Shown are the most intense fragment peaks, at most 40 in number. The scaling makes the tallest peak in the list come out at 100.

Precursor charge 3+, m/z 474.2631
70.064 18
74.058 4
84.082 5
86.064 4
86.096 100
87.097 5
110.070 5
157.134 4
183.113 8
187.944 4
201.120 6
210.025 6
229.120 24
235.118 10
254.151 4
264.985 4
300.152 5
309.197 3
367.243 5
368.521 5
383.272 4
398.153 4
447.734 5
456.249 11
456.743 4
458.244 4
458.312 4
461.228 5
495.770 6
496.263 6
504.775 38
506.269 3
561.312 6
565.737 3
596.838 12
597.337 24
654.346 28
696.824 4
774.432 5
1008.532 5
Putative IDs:
1. LDAIPHGQMLVAR | very high
Mods: none
Calculated mass: 1419.7657 Da
Mass error: +1.3 ppm
Protein match: D-3-phosphoglycerate dehydrogenase (serA, I3R8R4)
Residues: 444-456
Organism: Haloferax mediterranei
Order taken from the database: G7-M9, L10-R13
Identified fragments:
ion	m/z
immonium P	70.06
immonium L/I	86.10
immonium H	110.07
a_2	201.12
b_2	229.12
internal PH	235.12
b_3	300.15
y_8-NH3++	447.73
y_8++	456.25
y_4	458.31
y_9-NH3++	496.26
y_9++	504.78
y_10++	561.31
y_11++	596.84
y_12++	654.35
y_7	774.43
y_9	1008.53

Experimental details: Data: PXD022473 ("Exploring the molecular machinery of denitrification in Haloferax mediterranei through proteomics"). Sample species: Haloferax mediterranei ATCC 33500. Sample conditions: strain: R-4 (ATCC 33500); material: membrane fraction (detergent micelles); genotype: wild type; treatment: anaerobic with 50 mM nitrate (denitrifying); time: 6 days anaerobic incubation; medium: 20% salt water with 0.5% yeast extract; extract: Triton X-100 solubilised membrane proteins; method: reversed-phase peptide LC, positive ESI QTOF, Auto MS/MS. Digest: trypsin. These are CID spectra.